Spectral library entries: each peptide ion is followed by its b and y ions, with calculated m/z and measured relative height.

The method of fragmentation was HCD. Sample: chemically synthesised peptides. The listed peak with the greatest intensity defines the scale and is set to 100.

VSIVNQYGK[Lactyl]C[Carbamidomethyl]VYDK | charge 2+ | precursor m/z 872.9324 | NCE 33
147.113 100 y1
187.108 21 b2
262.140 23 y2
300.192 26 b3
399.260 11 b4
425.203 34 y3
524.271 10 y4
779.882 8 y12(2+)
941.440 8 y7

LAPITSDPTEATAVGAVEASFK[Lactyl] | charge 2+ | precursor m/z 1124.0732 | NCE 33
185.128 10 b2
282.181 41 b3
395.265 7 b4
496.313 5 b5
583.345 1 b6
653.314 32 y5
698.372 5 b7
752.383 21 y6
775.391 5 y15(2+)
823.420 12 y7
876.420 2 y17(2+)
880.441 70 y8
979.509 35 y9
1025.515 1 b10
1032.013 9 y20(2+)
1050.547 32 y10
1067.531 2 y21(2+)
1096.552 1 b11
1151.594 32 y11
1197.600 1 b12
1222.631 29 y12
1351.674 13 y13
1452.722 8 y14
1549.774 100 y15
1664.801 14 y16
1751.833 15 y17
1852.881 13 y18

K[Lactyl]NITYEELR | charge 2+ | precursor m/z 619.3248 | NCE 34
175.119 25 y1
288.203 25 y2
315.166 65 b2
417.246 13 y3
428.250 18 b3
529.298 1 b4
546.288 13 y4
709.352 46 y5
810.399 100 y6
923.483 73 y7
1037.526 49 y8
1063.531 4 b8

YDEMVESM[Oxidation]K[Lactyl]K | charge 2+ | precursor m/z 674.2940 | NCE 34
147.113 12 y1
279.098 100 b2
347.229 30 y2
405.207 2 y6(2+)
408.140 83 b3
470.728 2 y7(2+)
494.264 13 y3
539.181 12 b4
581.296 50 y4
638.249 2 b5
710.339 66 y5
809.407 63 y6
940.448 31 y7
1069.490 24 y8
1184.517 20 y9

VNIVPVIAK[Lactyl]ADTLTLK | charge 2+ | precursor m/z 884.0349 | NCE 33
147.113 3 y1
214.119 100 b2
260.197 2 y2
327.203 71 b3
361.245 3 y3
426.271 6 b4
474.329 2 y4
481.282 1 y8(2+)
516.800 1 y9(2+)
523.324 1 b5
573.342 1 y10(2+)
575.376 6 y5
622.392 1 b6
671.403 4 y12(2+)
690.403 5 y6
720.937 1 y13(2+)
761.440 9 y7
777.479 1 y14(2+)
961.556 8 y8
1032.594 16 y9
1145.678 12 y10
1244.746 3 y11
1341.799 67 y12
1440.867 4 y13
1553.951 1 y14

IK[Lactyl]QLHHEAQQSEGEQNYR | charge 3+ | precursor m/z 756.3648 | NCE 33
175.119 10 y1
314.207 42 b2
338.182 8 y2
415.238 9 b6(2+)
442.266 24 b3
452.225 16 y3
479.759 21 b7(2+)
515.277 33 b8(2+)
555.350 6 b4
579.307 33 b9(2+)
580.284 27 y4
643.336 20 b10(2+)
686.852 9 b11(2+)
692.409 11 b5
709.326 15 y5
751.373 6 b12(2+)
766.348 81 y6
788.343 20 y13(2+)
829.468 9 b6
844.405 13 b14(2+)
856.872 20 y14(2+)
895.390 33 y7
913.414 15 y15(2+)
958.510 21 b7
977.444 15 y16(2+)
982.422 100 y8
1029.548 27 b8
1077.502 24 y17(2+)
1110.481 49 y9
1157.606 24 b9
1238.540 18 y10
1309.577 23 y11
1438.619 17 y12
1575.678 13 y13

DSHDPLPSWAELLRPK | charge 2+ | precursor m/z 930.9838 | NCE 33
147.113 23 y1
244.166 6 y2
340.125 39 b3
400.267 7 y3
455.152 100 b4
513.351 5 y4
552.205 13 b5
626.435 8 y5
665.289 12 b6
1099.626 6 y9
1196.679 39 y10
1406.815 36 y12

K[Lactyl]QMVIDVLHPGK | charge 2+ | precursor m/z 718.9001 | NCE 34
147.113 9 y1
204.134 14 y2
301.187 90 y3
329.182 100 b2
438.246 25 y4
460.222 56 b3
551.330 12 y5
559.291 15 b4
650.398 14 y6
672.375 6 b5
765.425 24 y7
787.402 5 b6
878.509 35 y8
886.470 3 b7
977.578 26 y9
999.554 3 b8
1108.618 58 y10
1136.613 4 b9
1236.677 7 y11

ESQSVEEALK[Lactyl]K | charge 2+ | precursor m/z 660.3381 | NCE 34
147.113 28 y1
217.082 7 b2
345.140 5 b3
347.229 89 y2
432.173 5 b4
460.313 29 y3
531.350 43 y4
660.393 27 y5
789.435 100 y6
888.504 38 y7
975.536 67 y8
1103.594 3 y9